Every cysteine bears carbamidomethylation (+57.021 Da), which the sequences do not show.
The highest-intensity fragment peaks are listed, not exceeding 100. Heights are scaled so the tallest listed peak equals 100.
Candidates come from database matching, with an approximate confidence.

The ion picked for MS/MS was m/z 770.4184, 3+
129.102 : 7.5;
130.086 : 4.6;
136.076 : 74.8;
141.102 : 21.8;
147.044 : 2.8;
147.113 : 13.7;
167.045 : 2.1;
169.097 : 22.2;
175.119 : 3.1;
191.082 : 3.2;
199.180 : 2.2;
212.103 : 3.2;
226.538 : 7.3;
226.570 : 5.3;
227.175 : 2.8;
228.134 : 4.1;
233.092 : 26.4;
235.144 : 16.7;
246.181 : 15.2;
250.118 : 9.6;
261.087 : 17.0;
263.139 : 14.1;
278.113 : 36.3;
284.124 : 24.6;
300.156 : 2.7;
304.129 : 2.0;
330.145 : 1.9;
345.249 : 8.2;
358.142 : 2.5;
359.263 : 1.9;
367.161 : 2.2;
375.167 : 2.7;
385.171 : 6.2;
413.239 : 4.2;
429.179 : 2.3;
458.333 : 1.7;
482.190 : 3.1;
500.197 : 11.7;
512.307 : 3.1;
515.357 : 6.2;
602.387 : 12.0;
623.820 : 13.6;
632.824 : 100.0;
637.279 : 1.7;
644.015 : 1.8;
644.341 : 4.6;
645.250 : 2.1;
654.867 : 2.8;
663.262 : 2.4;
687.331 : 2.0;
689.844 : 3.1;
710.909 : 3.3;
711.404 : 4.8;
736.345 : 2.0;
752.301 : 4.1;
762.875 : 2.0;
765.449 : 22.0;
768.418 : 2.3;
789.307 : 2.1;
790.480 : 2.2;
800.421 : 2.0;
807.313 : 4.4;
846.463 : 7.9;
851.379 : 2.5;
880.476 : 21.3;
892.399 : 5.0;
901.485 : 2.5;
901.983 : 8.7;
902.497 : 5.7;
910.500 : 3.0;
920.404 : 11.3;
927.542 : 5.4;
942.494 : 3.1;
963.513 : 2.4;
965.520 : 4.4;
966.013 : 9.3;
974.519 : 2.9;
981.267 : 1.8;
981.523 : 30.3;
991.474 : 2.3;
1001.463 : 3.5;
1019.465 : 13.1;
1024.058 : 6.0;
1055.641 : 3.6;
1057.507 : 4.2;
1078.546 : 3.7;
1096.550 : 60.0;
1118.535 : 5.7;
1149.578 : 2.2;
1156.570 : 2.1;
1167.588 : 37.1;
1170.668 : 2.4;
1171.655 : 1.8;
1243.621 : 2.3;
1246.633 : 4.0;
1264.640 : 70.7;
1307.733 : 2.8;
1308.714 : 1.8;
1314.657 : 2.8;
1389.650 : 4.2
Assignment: VYVQQGVDIHDKHFELIIR
Est. probability: 0.99
Could also be: none in contention
Molecular formula: C106H165N29O29
Mass error: +0.2 ppm
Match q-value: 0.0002
Protein match: DNA-directed RNA polymerase subunit beta' (rpoC, H9UF08)
Precursor neutral mass: 2308.233 Da
Order taken from the database: V1-Y2, G6-V7, F14-I18
Explained peaks:
136.076  immonium Y
235.144  a2
263.139  b2
966.013  y16-NH3^2+
901.983  y15-NH3^2+
846.463  y14^2+
1024.058  y17^2+
927.542  y7
711.404  y11^2+ M+1
965.520  y16-H2O^2+
1055.641  y8
710.909  y11^2+
175.119  y1
910.500  y15^2+
974.519  y16^2+
1307.733  y10
901.485  y15-H2O^2+
1170.668  y9
768.418  y12^2+
790.480  y6

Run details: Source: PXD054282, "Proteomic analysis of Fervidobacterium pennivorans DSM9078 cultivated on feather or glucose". Organism(s): Fervidobacterium pennivorans DSM 9078. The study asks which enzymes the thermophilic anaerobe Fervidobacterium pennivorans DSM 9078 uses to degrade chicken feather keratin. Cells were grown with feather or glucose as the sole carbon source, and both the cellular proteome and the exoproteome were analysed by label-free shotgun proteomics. Conditions of this sample: strain: DSM 9078; genome: CP003260. The digestion used trypsin. Spectra from Orbitrap Exploris 480.